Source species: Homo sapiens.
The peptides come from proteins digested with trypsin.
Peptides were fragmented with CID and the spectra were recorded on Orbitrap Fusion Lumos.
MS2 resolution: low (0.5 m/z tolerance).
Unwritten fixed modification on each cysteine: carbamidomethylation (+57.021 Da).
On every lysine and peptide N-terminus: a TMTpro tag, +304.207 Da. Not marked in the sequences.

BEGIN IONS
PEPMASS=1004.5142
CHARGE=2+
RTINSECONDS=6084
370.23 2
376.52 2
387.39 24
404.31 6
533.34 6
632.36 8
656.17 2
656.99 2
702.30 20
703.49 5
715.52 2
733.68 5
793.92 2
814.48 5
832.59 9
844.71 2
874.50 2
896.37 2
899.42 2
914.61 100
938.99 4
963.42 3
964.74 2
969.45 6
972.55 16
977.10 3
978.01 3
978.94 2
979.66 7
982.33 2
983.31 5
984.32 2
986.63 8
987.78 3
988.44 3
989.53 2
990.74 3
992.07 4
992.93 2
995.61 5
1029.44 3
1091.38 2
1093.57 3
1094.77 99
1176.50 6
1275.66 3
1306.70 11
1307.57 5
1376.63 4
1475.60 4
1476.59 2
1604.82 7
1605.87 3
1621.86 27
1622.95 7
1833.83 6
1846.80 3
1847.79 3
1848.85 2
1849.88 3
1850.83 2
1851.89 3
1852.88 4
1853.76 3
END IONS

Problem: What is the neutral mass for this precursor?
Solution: Subtract 1.00728 from the m/z and multiply the result by 2: 2007.014 Da.

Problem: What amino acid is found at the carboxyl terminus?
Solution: R, that is, arginine.

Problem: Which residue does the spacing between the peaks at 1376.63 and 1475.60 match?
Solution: The difference is 98.97, which corresponds to valine (V), residue mass 99.07.

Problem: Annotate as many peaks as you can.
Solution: 387.39 -> y3 +PDR | 702.30 -> y6 +SLD | 914.61 -> y8 +PD | 1029.44 -> y9 +D | 1176.50 -> y10 +F | 1275.66 -> y11 +V | 1376.63 -> y12 +T | 1475.60 -> y13 +V | 1604.82 -> y14 +E | 404.31 -> b1 +V | 533.34 -> b2 +E | 632.36 -> b3 +V | 832.59 -> b5 +TV | 979.66 -> b6 +F | 1094.77 -> b7 +D | 1306.70 -> b9 +PD | 1621.86 -> b12 +SLD | 1833.83 -> b14 +PD | 370.23 -> y3-NH3 | 896.37 -> y8-H2O | 715.52 -> b4-H2O | 814.48 -> b5-H2O | 995.61 -> precursor-H2O 2+ | 703.49 -> y6 iso1 | 1307.57 -> b9 iso1 | 1476.59 -> y13 iso1 | 1605.87 -> y14 iso1 | 1622.95 -> b12 iso1

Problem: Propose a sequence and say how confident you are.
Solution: VEVTVFDPDSLDPDR (prob. 99%)

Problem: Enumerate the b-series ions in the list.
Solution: b1, b2, b3, b5, b6, b7, b9, b12 and b14.

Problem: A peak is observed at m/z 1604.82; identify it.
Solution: m/z 1604.82 is y14: the last 14 residues (EVTVFDPDSLDPDR), charge 1+.

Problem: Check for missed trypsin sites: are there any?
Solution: None were missed.